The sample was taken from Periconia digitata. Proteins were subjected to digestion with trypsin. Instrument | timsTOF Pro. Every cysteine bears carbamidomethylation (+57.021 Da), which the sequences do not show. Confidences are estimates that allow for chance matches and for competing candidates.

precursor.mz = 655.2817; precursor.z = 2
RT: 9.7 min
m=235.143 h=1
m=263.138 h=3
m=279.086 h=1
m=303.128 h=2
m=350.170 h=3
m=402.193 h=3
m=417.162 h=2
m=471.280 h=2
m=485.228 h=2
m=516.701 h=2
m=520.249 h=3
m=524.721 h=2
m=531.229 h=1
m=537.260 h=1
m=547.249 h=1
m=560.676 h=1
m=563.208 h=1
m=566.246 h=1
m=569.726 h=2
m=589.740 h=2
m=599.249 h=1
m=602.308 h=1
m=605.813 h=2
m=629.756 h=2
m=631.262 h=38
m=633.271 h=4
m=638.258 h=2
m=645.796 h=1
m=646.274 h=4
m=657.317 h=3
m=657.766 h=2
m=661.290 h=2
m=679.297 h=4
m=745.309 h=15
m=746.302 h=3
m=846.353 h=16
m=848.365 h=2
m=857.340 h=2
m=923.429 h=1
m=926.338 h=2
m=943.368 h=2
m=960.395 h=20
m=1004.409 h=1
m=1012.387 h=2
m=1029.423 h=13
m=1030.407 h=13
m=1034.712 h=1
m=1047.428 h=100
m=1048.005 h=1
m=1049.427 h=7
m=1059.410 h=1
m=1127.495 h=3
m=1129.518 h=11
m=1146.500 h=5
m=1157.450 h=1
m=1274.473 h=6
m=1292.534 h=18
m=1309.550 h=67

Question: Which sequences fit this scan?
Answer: YVSNTNPEDDR, probability 99%

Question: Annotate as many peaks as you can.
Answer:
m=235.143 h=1 a2+
m=263.138 h=3 b2+
m=279.086 h=1 n/a
m=303.128 h=2 int SNT
m=350.170 h=3 b3+
m=402.193 h=3 int VSNT
m=417.162 h=2 n/a
m=471.280 h=2 n/a
m=485.228 h=2 n/a
m=516.701 h=2 n/a
m=520.249 h=3 n/a
m=524.721 h=2 n/a
m=531.229 h=1 n/a
m=537.260 h=1 n/a
m=547.249 h=1 b5-H2O+
m=560.676 h=1 n/a
m=563.208 h=1 n/a
m=566.246 h=1 n/a
m=569.726 h=2 n/a
m=589.740 h=2 n/a
m=599.249 h=1 n/a
m=602.308 h=1 n/a
m=605.813 h=2 n/a
m=629.756 h=2 n/a
m=631.262 h=38 y5+
m=633.271 h=4 n/a
m=638.258 h=2 n/a
m=645.796 h=1 n/a
m=646.274 h=4 parent-H2O++
m=657.317 h=3 n/a
m=657.766 h=2 n/a
m=661.290 h=2 b6-H2O+
m=679.297 h=4 b6+
m=745.309 h=15 y6+
m=746.302 h=3 n/a
m=846.353 h=16 y7+
m=848.365 h=2 n/a
m=857.340 h=2 n/a
m=923.429 h=1 n/a
m=926.338 h=2 n/a
m=943.368 h=2 y8-NH3+
m=960.395 h=20 y8+
m=1004.409 h=1 n/a
m=1012.387 h=2 n/a
m=1029.423 h=13 y9-H2O+
m=1030.407 h=13 y9-NH3+
m=1034.712 h=1 n/a
m=1047.428 h=100 y9+
m=1048.005 h=1 n/a
m=1049.427 h=7 n/a
m=1059.410 h=1 n/a
m=1127.495 h=3 n/a
m=1129.518 h=11 n/a
m=1146.500 h=5 y10+
m=1157.450 h=1 n/a
m=1274.473 h=6 n/a
m=1292.534 h=18 n/a
m=1309.550 h=67 parent+

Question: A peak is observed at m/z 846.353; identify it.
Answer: Assignment for m/z 846.353: y7+, i.e. the last 7 residues (TNPEDDR), charge 1+.

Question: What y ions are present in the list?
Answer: y5, y6, y7, y8, y9 and y10.

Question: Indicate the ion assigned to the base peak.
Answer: The signal at m/z 1047.428 is annotated y9+: the last 9 residues (SNTNPEDDR), charge 1+.